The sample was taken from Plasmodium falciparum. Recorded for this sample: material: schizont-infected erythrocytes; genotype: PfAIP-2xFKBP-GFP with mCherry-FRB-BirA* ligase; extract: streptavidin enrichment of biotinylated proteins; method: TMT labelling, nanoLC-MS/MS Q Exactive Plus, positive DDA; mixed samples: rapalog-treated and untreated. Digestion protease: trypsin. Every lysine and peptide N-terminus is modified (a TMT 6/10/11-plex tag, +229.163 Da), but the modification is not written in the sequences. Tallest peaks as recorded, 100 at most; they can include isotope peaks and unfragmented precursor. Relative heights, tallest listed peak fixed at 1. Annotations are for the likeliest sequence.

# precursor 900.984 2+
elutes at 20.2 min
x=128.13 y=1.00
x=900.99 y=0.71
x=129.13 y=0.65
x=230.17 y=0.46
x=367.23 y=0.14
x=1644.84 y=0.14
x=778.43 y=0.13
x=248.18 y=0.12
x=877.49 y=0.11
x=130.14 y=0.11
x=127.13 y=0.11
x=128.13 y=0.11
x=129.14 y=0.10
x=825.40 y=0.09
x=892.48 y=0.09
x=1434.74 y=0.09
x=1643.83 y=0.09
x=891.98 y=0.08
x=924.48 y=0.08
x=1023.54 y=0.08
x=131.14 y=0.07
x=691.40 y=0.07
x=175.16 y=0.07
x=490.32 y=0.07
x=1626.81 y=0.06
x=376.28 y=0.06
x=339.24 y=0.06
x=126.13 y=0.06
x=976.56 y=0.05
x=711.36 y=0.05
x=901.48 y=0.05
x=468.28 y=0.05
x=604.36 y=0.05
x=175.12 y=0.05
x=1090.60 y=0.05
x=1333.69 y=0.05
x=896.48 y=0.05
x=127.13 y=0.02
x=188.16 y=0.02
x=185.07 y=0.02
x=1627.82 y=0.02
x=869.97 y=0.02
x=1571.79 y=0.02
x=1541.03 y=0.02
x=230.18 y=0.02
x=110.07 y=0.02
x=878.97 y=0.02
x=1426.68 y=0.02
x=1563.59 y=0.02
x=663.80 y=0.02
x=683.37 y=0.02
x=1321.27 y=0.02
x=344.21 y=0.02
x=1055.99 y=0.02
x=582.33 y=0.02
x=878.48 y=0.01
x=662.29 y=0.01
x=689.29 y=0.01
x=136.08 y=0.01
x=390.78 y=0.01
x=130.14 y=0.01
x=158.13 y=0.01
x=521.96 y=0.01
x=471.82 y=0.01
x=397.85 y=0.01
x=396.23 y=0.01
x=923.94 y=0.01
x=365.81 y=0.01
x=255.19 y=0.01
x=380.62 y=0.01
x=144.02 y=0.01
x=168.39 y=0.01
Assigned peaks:
- immonium H, 110.07
- tag reporter, 126.13
- tag reporter, 127.13
- tag reporter, 127.13
- tag reporter, 128.13
- tag reporter, 128.13
- tag reporter, 129.13
- tag reporter, 129.14
- tag reporter, 130.14
- tag reporter, 130.14
- tag reporter, 131.14
- tag ion, 230.17
- a1, 339.24
- b1, 367.23
- y1, 376.28
- b2, 468.28
- y2, 490.32
- b3, 582.33
- y3, 604.36
- a4, 683.37
- y4, 691.40
- b4, 711.36
- y5, 778.43
- b5, 825.40
- y6, 877.49
- precursor-H2O^2+, 891.98
- precursor-H2O^2+ M+1, 892.48
- a6, 896.48
- precursor^2+, 900.99
- precursor^2+ M+1, 901.48
- b6, 924.48
- y7, 976.56
- b7, 1023.54
- y8, 1090.60
- y10, 1333.69
- y11, 1434.74
Assignment: HTNENVVSSNNK (prob. 0.99)
Mods: only the fixed ones; From protein: Uncharacterized protein (PF3D7_0704300, A0A143ZVW7); Taxon: Plasmodium falciparum; Neutral mass: 1799.953 Da